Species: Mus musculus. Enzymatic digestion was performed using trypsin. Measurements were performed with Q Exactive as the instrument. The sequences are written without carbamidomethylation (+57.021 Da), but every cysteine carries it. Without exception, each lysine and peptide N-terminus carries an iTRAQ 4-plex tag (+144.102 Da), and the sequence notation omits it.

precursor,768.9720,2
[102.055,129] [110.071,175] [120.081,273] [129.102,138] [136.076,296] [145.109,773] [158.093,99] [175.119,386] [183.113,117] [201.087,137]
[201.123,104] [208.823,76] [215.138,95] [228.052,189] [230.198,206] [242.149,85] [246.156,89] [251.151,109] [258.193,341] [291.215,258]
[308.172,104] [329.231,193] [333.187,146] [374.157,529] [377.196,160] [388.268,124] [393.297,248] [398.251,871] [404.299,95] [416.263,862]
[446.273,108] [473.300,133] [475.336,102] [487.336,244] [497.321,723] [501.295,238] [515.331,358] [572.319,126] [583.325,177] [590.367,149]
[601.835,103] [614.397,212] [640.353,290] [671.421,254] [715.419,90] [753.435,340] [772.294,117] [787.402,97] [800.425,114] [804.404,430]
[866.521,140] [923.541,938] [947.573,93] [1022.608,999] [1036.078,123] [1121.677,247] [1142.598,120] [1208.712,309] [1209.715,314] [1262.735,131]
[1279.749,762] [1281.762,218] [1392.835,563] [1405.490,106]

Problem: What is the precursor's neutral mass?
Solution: 1535.929 Da, from (m/z − 1.00728) × 2.

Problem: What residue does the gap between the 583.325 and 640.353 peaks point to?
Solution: The gap comes to 57.028. The residue that fits is glycine (G), residue mass 57.021.

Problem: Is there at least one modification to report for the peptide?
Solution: No reportable modification.

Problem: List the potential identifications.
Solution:
  IASVVGILGHLASR (prob. 0.99)

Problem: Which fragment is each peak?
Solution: 1022.608 (y10+), 923.541 (y9+), 398.251 (b3-H2O+), 416.263 (b3+), 145.109 (whole tag), 1279.749 (y13+), 497.321 (b4-H2O+), 175.119 (y1+), 515.331 (b4+), 258.193 (b1+), 753.435 (y7+), 1209.715 (y12+ 13C), 1208.712 (y12+), 640.353 (y6+), 671.421 (b6+), 1121.677 (y11+), 487.336 (a4+), 614.397 (b5+), 230.198 (a1+), 329.231 (b2+), 583.325 (y5+), 110.071 (imm. H), 333.187 (y3+), 866.521 (y8+), 388.268 (a3+), 251.151 (HL internal), 446.273 (y4+), 308.172 (LGH internal), 158.093 (y1-NH3+)

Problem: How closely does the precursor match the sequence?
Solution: Theory gives m/z 768.9707; the error is then +1.6 ppm.

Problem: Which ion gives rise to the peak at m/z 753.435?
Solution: The peak at m/z 753.435 is y7+: the last 7 residues (LGHLASR), charge 1+.